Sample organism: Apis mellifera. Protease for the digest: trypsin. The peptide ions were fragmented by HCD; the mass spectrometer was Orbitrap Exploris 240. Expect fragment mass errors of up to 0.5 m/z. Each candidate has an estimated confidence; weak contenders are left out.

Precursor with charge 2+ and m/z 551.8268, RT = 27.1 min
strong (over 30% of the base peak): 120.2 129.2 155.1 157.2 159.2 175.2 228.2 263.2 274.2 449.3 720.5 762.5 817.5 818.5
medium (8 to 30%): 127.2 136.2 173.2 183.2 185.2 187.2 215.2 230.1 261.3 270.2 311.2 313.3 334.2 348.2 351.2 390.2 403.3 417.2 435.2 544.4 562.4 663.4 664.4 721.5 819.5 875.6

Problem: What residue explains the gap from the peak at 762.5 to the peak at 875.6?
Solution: A residue mass of 113.1, that of leucine or isoleucine (L/I), matches the observed gap of 113.1.

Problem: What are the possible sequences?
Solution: VGALSIITSNK, probability 99%

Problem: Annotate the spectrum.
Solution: [(157.2, "b2"), (228.2, "b3"), (449.3, "y4"), (762.5, "y7"), (129.2, "a2"), (562.4, "y5"), (313.3, "a4"), (261.3, "y2"), (348.2, "y3"), (544.4, "y5-H2O"), (875.6, "y8")]